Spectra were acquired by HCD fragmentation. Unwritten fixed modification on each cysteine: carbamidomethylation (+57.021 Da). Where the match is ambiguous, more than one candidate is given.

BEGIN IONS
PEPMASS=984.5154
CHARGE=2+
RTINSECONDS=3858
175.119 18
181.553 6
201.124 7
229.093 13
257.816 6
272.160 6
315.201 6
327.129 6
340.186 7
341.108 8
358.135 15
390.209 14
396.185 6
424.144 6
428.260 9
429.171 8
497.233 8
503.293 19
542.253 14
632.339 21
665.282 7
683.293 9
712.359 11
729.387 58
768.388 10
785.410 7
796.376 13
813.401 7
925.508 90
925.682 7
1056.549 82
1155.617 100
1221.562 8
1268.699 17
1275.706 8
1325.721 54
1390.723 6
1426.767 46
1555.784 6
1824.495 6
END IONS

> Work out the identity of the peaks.
175.119 → y1+ +R
390.209 → y3+ +SQ
503.293 → y4+ +I
632.339 → y5+ +E
729.387 → y6+ +P
925.508 → y8+ +PV
1056.549 → y9+ +M
1155.617 → y10+ +V
1268.699 → y11+ +I
1325.721 → y12+ +G
1426.767 → y13+ +T
542.253 → b5+
813.401 → b8+ +TGI
712.359 → y6-NH3+
396.185 → b4-NH3+
683.293 → b7-NH3+
796.376 → b8-NH3+
785.410 → a8+
201.124 → IS internal
229.093 → NN internal
272.160 → TGI internal
340.186 → PEI internal
358.135 → NNE internal
429.171 → ANNE internal

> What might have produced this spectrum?
LANNETGIVMPVPEISQR [99%]

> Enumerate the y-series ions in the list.
y1, y3, y4, y5, y6, y8, y9, y10, y11, y12 and y13.

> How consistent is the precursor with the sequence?
Referenced to the computed m/z of 984.5146, the error is +0.8 ppm.